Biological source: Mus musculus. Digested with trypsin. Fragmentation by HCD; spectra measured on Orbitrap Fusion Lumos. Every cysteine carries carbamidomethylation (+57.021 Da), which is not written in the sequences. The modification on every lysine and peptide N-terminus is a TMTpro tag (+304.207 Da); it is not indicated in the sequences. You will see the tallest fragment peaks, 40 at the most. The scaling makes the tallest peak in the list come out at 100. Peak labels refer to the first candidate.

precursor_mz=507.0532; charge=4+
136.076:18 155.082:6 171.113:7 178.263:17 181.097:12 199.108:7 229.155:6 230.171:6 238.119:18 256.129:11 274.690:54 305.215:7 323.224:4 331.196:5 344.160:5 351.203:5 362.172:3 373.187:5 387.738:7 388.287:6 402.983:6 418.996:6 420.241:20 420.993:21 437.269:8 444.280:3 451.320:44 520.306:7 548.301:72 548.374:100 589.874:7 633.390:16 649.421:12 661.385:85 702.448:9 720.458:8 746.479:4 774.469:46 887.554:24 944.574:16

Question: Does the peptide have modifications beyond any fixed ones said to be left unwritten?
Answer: No.

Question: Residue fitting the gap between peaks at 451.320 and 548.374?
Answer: gap=97.054; residue=proline (P); residue mass=97.053

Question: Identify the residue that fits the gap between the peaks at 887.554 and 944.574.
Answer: The step is 57.020; glycine (G) has residue mass 57.021 and matches it.

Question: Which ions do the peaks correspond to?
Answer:
136.076  imm Y
155.082  internal GP
171.113  internal LG
181.097  internal PT-H2O
199.108  internal PT
238.119  internal GPT-H2O
256.129  internal GPT
274.690  y2++
305.215  cleaved tag
344.160  internal PTY-H2O
362.172  internal PTY
420.241  b1
451.320  y1
520.306  a2
548.301  b2
548.374  y2
633.390  a3
649.421  y3
661.385  b3
702.448  y4-H2O
720.458  y4
746.479  a4
774.469  b4
887.554  b5
944.574  b6

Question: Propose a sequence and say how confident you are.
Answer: DQLLLGPTYATPK, 99%

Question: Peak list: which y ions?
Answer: y1, y2, y3 and y4.

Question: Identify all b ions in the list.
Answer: b1, b2, b3, b4, b5 and b6.